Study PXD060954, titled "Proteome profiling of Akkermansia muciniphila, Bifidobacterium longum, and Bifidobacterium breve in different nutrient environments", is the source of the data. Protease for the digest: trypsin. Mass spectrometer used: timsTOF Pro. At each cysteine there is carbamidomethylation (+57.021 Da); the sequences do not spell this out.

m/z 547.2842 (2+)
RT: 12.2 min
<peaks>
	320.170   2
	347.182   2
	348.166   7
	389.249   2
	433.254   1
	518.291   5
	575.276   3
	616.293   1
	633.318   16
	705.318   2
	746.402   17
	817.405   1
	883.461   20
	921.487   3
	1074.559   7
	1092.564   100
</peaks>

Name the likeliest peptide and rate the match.
[-17.0265]-QVHLDELTR
Est. probability: 0.99
Other possibilities: -

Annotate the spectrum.
320.170  a3
348.166  b3
389.249  y3
518.291  y4
616.293  y5-NH3
633.318  y5
705.318  b6
746.402  y6
883.461  y7